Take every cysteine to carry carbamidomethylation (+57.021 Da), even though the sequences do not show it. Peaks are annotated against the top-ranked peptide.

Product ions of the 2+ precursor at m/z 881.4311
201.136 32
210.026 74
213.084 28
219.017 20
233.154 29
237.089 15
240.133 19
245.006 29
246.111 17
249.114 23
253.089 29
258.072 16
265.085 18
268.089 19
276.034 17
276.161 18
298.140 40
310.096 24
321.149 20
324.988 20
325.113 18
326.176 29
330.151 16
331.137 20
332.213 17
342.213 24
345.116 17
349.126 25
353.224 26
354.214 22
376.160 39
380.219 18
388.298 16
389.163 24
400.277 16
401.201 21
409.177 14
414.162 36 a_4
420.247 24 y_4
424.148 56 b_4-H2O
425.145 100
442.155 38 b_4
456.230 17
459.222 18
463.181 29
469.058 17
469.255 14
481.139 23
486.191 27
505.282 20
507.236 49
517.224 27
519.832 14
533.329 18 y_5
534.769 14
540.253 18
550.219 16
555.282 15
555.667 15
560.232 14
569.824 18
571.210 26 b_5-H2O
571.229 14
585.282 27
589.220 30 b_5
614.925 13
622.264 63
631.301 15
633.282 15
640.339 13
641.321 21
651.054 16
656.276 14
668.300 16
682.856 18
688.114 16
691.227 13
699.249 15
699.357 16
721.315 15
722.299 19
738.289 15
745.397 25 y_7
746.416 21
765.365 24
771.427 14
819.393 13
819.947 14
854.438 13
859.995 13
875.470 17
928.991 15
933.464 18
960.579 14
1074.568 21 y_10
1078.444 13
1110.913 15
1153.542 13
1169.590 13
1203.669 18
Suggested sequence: (-17.03)-QNDTFVIDTPDLTATK - 0.90
Modified residues: cyclisation to pyroglutamate on the N-terminus | Chemical formula: C77H120N18O29 | Precursor error: +0.4 ppm | Bond coverage: 6 of 15 | Protein match: Acyl-coenzyme A oxidase (POX1, P13711) | Protein's organism: Saccharomyces cerevisiae

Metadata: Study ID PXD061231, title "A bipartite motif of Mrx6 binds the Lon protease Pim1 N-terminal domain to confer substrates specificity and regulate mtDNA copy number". This sample is of Saccharomyces cerevisiae origin. Experimental condition: material: mitochondria. The digest was prepared with trypsin. For these measurements the instrument was impact II. Peaks come from MaxQuant's processed lists, in which most multiply charged fragments are given as 1+.